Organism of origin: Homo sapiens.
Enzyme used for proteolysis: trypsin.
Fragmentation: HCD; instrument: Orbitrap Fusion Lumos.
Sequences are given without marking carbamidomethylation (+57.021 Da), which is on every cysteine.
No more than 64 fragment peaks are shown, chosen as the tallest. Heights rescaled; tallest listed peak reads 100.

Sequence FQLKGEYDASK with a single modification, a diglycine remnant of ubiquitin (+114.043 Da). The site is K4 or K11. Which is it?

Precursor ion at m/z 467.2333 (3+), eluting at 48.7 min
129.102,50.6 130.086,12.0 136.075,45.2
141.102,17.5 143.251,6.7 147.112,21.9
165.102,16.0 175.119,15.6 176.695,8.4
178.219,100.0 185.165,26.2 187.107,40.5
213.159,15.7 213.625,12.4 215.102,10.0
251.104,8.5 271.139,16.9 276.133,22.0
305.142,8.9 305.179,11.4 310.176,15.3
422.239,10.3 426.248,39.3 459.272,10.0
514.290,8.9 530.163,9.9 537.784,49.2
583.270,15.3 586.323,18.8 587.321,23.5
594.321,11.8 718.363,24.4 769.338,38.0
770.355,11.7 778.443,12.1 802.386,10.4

The answer is K4, corresponding to FQLK(gg)GEYDASK. Ion(s) y1 at 147.112, y5 at 583.270 and y7 at 769.338: match for K4, no match for K11.

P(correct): 99%
Peaks accounted for:
129.102 → y1-H2O
136.075 → immonium Y
769.338 → y7
276.133 → b2
147.112 → y1
583.270 → y5
130.086 → y1-NH3
305.179 → y3